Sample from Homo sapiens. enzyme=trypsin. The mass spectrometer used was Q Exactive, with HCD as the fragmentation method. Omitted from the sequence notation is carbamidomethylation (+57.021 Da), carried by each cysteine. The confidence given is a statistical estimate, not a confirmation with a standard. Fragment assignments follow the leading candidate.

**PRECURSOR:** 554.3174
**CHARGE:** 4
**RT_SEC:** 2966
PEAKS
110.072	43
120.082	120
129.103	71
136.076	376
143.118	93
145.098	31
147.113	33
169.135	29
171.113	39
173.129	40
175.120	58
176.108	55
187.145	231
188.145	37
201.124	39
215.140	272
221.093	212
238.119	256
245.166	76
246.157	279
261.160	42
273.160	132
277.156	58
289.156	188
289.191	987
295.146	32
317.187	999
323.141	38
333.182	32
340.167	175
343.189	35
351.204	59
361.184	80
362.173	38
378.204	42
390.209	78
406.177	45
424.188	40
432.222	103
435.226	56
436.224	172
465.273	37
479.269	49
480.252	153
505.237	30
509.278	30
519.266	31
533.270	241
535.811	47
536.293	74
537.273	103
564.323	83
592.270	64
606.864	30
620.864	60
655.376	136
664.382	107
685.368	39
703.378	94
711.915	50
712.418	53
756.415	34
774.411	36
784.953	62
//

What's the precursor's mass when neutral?
2213.240 Da [(m/z − 1.00728) × 4].

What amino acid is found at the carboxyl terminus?
That is arginine (R).

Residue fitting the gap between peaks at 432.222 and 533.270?
Peak-to-peak difference 101.048; matches threonine (T), residue mass 101.048.

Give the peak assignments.
175.120: y1 +R, 246.157: y2 +A, 361.184: y3 +D, 432.222: y4 +A, 533.270: y5 +T, 703.378: y7 +GL, 774.411: y8 +A, 479.269: b8(2+), 535.811: b9(2+) +I, 564.323: b10(2+) +G, 620.864: b11(2+) +I, 664.382: b12(2+) +S, 784.953: b15(2+) +IAG, 685.368: y7-18, 343.189: y7-18(2+), 169.135: b3-18(2+), 655.376: b12-18(2+), 711.915: b13-18(2+), 110.072: immonium H, 712.418: b13-18(2+) isotope

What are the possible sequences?
KILHVDNHIGISIAGLTADAR
Match confidence: near certain

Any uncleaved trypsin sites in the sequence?
The missed-cleavage count is 1, with no cut after K1.

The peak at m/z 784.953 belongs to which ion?
The peak at m/z 784.953 belongs to b15(2+), i.e. the first 15 residues (KILHVDNHIGISIAG), charge 2+.

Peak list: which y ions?
y1, y2, y3, y4, y5, y7 and y8.

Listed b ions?
b8, b9, b10, b11, b12 and b15.